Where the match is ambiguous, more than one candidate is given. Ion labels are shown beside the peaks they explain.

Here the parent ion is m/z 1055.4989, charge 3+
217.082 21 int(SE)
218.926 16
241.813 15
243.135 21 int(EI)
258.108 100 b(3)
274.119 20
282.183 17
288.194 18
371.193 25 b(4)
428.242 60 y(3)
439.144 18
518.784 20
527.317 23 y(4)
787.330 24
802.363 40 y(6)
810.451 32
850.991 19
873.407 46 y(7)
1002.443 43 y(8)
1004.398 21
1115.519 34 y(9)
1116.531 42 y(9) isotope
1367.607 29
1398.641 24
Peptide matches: {"GAEISEENSEGGLHVDLAQIIEAC[+57.0215]DVC[+57.0215]LK[+8.0142]": 0.90}
Elemental formula: C125[13C]6H214N34[15N]2O50S2 | Calculated monoisotopic mass: 3163.4893 Da | Cleavages seen: 8 of 28 | From protein: Eukaryotic translation initiation factor 3 subunit M (EIF3M, Q7L2H7)

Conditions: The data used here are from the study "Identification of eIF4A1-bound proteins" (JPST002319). Taxon: Homo sapiens. Conditions of this sample: strain: HEK293; material: cells; extract: streptavidin pulldown; silac mix: light naive cells vs heavy SBP-tagged eIF4A1-expressing cells. Digestion was done with trypsin. MS used: Q Exactive.